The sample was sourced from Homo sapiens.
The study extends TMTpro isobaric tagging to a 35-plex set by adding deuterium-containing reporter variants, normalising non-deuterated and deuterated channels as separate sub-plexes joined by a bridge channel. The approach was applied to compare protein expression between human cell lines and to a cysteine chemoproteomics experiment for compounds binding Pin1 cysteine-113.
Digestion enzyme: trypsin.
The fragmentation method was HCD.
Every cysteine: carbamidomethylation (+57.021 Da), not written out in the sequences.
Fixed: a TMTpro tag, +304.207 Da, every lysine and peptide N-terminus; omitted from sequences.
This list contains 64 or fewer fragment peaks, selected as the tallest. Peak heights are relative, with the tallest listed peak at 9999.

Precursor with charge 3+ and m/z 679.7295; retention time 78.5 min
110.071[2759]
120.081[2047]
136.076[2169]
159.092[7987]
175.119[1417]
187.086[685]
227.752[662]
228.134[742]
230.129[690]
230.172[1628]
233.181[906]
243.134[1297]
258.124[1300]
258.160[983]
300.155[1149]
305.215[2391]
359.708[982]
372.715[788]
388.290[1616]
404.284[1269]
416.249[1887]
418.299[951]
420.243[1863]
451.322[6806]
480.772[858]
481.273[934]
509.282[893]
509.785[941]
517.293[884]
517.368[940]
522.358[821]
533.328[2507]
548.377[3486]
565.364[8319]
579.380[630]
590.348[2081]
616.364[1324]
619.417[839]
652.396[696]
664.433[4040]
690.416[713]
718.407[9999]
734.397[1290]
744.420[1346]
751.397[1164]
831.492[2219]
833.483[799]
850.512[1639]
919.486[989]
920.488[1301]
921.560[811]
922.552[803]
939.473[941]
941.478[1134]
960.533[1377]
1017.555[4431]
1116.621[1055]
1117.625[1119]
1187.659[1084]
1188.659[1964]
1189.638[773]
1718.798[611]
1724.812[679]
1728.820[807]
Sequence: DLGQLEGVAWVNK
Estimated probability: 99%
Modified residues: only the fixed ones
Formula: C80[13C]14H151N19[15N]4O26
Calculated monoisotopic mass: 2036.1552 Da
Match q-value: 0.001
Protein match: Interferon regulatory factor 3 (IRF3, Q14653)
Measured neutral mass: 2036.167 Da
Order not fixed by the main ion series: none
Interpreted peaks: immonium W = 159.09 | internal-GVA = 228.13 | internal-AW-CO = 230.13 | internal-LE = 243.13 | internal-AW = 258.12 | internal-LEG = 300.16 | intact tag = 305.22 | b1 = 420.24 | y1 = 451.32 | b2 = 533.33 | y2 = 565.36 | b3 = 590.35 | y3 = 664.43 | a4 = 690.42 | b4 = 718.41 | y11-NH3 2+ = 744.42 | b5 = 831.49 | y4-NH3 = 833.48 | y4 = 850.51 | b6 = 960.53 | b7 = 1017.56 | b8 = 1116.62 | b8 13C = 1117.63 | b9 = 1187.66